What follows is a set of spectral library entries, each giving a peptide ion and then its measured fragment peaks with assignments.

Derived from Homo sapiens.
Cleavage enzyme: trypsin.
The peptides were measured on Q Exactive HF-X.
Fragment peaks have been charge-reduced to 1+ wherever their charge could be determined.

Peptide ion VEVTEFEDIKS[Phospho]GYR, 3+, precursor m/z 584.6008
201.1238 999 (a2)
203.1027 141 (internal TE-CO)
211.1075 37 (b2-H2O)
213.0874 48 (internal TE-H2O)
229.1187 789 (b2)
231.0965 197 (internal TE)
249.1237 75 (internal EF-CO)
259.1074 26 (internal EF-H2O)
277.1182 77 (internal EF)
294.1451 32
312.1560 213 (internal EVT-H2O)
328.1864 31 (b3)
330.1649 54 (internal EVT)
353.2072 35 (y6-H3PO4^2)
378.1680 64 (internal TEF)
388.1519 28
392.1456 81 (internal FED)
395.2036 193 (y3)
402.1952 38 (y6^2)
423.1866 32
441.1988 46
464.2261 467 (y4-H3PO4)
477.2337 29 (internal VTEF)
503.1763 25
507.2105 25 (internal TEFE)
562.2039 53 (y4)
574.3093 30
575.2889 26
592.3221 319 (y5-H3PO4)
592.4208 24
604.2996 89
606.2799 26
622.2352 63
662.2903 33 (y10^2)
672.8172 26
690.2968 30 (y5)
705.4060 362 (y6-H3PO4)
712.8049 95 (y11^2)
717.3110 24
721.3046 29
735.3243 36
803.3942 62 (y6)
820.4324 424 (y7-H3PO4)
917.4132 62
931.4659 46
932.4564 35
949.4745 465 (y8-H3PO4)
1029.4417 34 (y8-H2O)
1047.4408 33 (y8)
1078.5388 27
1096.5433 930 (y9-H3PO4)
1194.5221 232 (y9)
1207.5638 67
1225.5850 438 (y10-H3PO4)
1272.6050 34
1282.6027 27
1284.6899 27
1308.6189 81
1326.6335 962 (y11-H3PO4)
1407.6823 65
1425.7013 659 (y12-H3PO4)
1523.6820 98 (y12)
1536.7401 152
1554.7396 155 (y13-H3PO4)
Confidence in the match: 0.99

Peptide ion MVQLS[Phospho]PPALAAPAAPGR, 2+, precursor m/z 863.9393
203.1217 95 (a2)
228.1342 25 (internal VQ)
231.1166 59 (b2)
242.1499 14 (internal QL)
264.1339 21
294.1453 16
300.1382 17
311.1700 79 (internal AAPA)
329.1934 199 (y3)
359.1750 168 (b3)
363.2089 17
379.2347 15 (internal PPAL)
391.1980 16
400.2303 41 (y4)
410.2382 17
428.1967 24
448.2556 24
450.2718 17 (internal PPALA)
471.2616 20
519.2919 19
521.3102 36 (internal PPALAA)
541.2822 47 (b5-H3PO4)
545.8109 18
559.2909 18
568.3210 370 (y6)
590.3304 23
638.3351 34 (b6-H3PO4)
639.3569 172 (y7)
698.2995 20
699.8949 28 (y15-H3PO4^2)
703.4141 16
710.3953 208 (y8)
723.3724 18
743.4067 17
760.4355 18
778.4312 16
799.4728 15
823.4813 118 (y9)
894.5159 61 (y10)
919.5104 54 (b9-H3PO4)
946.5494 17
990.5456 39 (b10-H3PO4)
991.5690 349 (y11)
1006.5170 22
1061.5842 74 (b11-H3PO4)
1083.5905 21
1088.6230 999 (y12)
1139.6340 15
1157.6445 235 (y13-H3PO4)
1175.6489 15
1185.6379 20
1255.6230 32 (y13)
1270.7284 344 (y14-H3PO4)
1300.7146 24 (b14-H3PO4)
1326.6823 16
1368.6982 28 (y14)
1380.7739 68
1381.7571 14
1398.7985 37 (y15-H3PO4)
1439.7366 20
1478.7562 19 (y15-H2O)
1611.8552 43
1628.9008 174
1726.9082 71
Confidence in the match: 0.99

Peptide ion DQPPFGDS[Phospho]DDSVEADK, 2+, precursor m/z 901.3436
225.0984 18
226.0816 24 (b2-H2O)
227.0670 31 (b2-NH3)
240.1346 41
244.0928 111 (b2)
262.1400 49 (y2)
264.2221 14
266.1489 22
296.1248 66
333.1770 67 (y3)
342.1820 26 (internal PPF)
367.1606 101
438.1995 85 (b4)
444.2094 16 (y4-H2O)
462.2207 48 (y4)
479.2612 15
514.2327 30 (internal PPFGD)
583.2517 14
597.2501 24
598.3494 16
606.2915 17
636.3367 18
648.3207 45 (y6)
682.2829 34 (y13-H3PO4^2)
691.4055 63
734.3110 38
736.3589 14
763.3450 25 (y7)
803.3737 14
813.3047 26
852.4244 15
852.9437 27
878.3787 34 (y8)
911.2810 33
947.4011 25 (y9-H3PO4)
1027.6364 52
1062.4222 25 (y10-H3PO4)
1079.3700 24
1090.5896 102
1119.4478 60 (y11-H3PO4)
1125.6163 60
1128.4518 19
1170.5352 17
1188.5649 124
1196.6469 14
1217.4290 41 (y11)
1226.4243 38
1266.4993 13
1266.7642 63
1297.4679 14
1314.5085 45
1363.5693 54 (y13-H3PO4)
1364.5453 27
1364.7238 16
1364.7502 28
1412.5013 40
1442.6211 34
1460.6165 611 (y14-H3PO4)
1460.6278 38
1461.5812 52
1478.6302 65
1540.5952 39 (y14-H2O)
1558.5940 999 (y14)
1705.8297 25
Confidence in the match: 0.99

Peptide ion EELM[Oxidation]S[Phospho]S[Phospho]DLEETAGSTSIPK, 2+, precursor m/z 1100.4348
226.1554 119 (y2-H2O)
236.8185 96
244.1664 999 (y2)
259.0958 135 (b2)
262.8791 81
278.1951 93
330.0630 84
354.1668 177 (b3-H2O)
357.2509 96 (y3)
372.1742 112 (b3)
405.2558 100
414.7185 87
428.0397 114
444.2836 129 (y4)
455.2110 102
501.2080 191 (b4-H2O)
512.0494 100
564.3373 143
640.2621 91
689.3894 218 (y7)
760.4144 141 (y8)
807.4777 124
808.8591 86
816.8961 97
846.8532 145
861.4756 490 (y9)
990.5148 263 (y10)
1052.1324 150
1119.5477 280 (y11)
1127.6564 98
1295.7939 115
1393.7762 111
1485.7090 159
1722.0530 121
Confidence in the match: 0.99

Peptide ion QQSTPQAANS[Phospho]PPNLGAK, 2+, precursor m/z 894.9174
210.8039 41
210.8239 45
212.1025 38 (internal PN)
218.1513 46 (y2)
226.1200 154 (internal PQ)
239.1145 81 (b2-H2O)
240.0974 159 (b2-NH3)
257.1255 112 (b2)
275.1730 126 (y3)
297.1551 61 (internal PQA)
301.0020 37
309.1204 69
326.1458 43 (b3-H2O)
327.1306 51 (b3-NH3)
392.1614 87
409.1850 71
410.1699 131
410.2361 49
427.1912 166 (b4-H2O)
428.2526 275
551.2586 71 (y11-H2O^2)
591.3295 62
597.3486 52
599.3539 50 (y6)
601.3329 59
623.8366 111 (y13-H3PO4^2)
689.3015 39
695.3257 54
696.4062 999 (y7)
748.8506 40
765.4269 74 (y8-H3PO4)
796.7211 59
797.0497 60
797.4495 180
797.7094 40
803.0463 38
803.3922 43
824.7036 46
829.7141 49
845.9222 113
846.4124 85
863.3941 45
879.4711 75 (y9-H3PO4)
885.9214 41 (p-H2O^2)
932.4623 45
950.5090 52 (y10-H3PO4)
977.4493 228 (y9)
1021.5510 67 (y11-H3PO4)
1030.9432 38
1048.4854 155 (y10)
1070.4401 39
1119.5240 115 (y11)
1246.6628 379 (y13-H3PO4)
1248.6504 40
1265.6716 37
1344.6266 185 (y13)
1344.6467 365
1346.6256 60
1434.7616 46
1435.7427 46
1532.6815 37
1672.8481 244
1771.8228 83
1960.8928 85
Confidence in the match: 0.99